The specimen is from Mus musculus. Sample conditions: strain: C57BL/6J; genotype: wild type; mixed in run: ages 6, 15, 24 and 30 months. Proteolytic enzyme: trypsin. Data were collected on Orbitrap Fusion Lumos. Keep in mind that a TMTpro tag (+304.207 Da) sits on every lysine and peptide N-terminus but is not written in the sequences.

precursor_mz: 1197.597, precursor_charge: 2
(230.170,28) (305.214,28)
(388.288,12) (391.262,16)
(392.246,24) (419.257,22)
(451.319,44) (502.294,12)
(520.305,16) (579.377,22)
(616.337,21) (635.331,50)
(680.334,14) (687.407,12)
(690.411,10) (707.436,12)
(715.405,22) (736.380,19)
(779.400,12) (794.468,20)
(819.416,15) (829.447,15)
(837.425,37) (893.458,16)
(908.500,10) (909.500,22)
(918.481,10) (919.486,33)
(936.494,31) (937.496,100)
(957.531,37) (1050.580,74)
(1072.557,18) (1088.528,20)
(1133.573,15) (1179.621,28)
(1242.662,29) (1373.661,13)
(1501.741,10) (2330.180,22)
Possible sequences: {"NM[Oxidation]NVNSGDGIDYSQQK": "99%"}
Molecular formula: C87[13C]14H162N24[15N]4O36S
Calculated mass: 2393.1778 Da
Explained intensity: 41%
Backbone bonds with an ion: 11 of 15
Source protein: Parkin coregulated gene protein homolog (Pacrg, Q9DAK2)
Location: 186-201
Precursor neutral mass: 2393.179 Da
Order not shown by the fragments: M2-N3, S6-D8, G9-I10
Fragment ions: y1 = 451.319, y5 = 957.531, y8 = 1242.662, tag ion = 305.214, b1 = 419.257, b4-CH4SO = 715.405, y2 = 579.377, b3-CH4SO = 616.337, b8-CH4SO = 1088.528, y4 = 794.468, y6 = 1072.557, a1 = 391.262, b5-CH4SO = 829.447, b3 = 680.334, b11-CH4SO = 1373.661, b2-CH4SO = 502.294, b4 = 779.400, y3 = 707.436, y3-NH3 = 690.411, y11 = 1501.741